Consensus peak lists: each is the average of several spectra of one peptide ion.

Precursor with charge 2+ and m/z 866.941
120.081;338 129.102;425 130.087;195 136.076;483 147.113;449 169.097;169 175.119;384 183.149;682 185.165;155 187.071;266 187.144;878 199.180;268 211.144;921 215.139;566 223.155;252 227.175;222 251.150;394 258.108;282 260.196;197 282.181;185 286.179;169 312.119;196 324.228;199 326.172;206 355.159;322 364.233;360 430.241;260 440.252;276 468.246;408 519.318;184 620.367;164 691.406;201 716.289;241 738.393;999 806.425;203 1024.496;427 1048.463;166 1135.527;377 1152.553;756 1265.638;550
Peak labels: 147.113 = y1, 260.196 = y2, 519.318 = y5, 620.367 = y6, 691.406 = y7, 806.425 = y8, 1024.496 = y9, 1152.553 = y10, 1265.638 = y11, 738.393 = y13++, 187.071 = b2, 258.108 = b3, 355.159 = b4, 468.246 = b5, 129.102 = y1-H2O, 130.087 = y1-NH3, 1135.527 = y10-NH3, 440.252 = a5, 169.097 = internal-AP, 183.149 = internal-PL-CO, 187.144 = internal-TL-CO, 199.180 = internal-LI-CO, 211.144 = internal-PL, 215.139 = internal-TL, 227.175 = internal-LI, 282.181 = internal-APL, 286.179 = internal-ATL, 324.228 = internal-PLI
Interpretation: ADAPLIQW(diox)DATSATLK (confidence 0.99)
PTMs: dioxidation on W8 | Formula: C76H121N19O27 | Calculated monoisotopic mass: 1731.8679 Da | Intensity explained: 76% | Source protein: Cytidine deaminase (cdd, P0ABF6) | Residues: 266-281 | Residues the ladder does not order: A1-D2, S12-T14

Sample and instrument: The biological source of the sample is Escherichia coli. These are HCD spectra.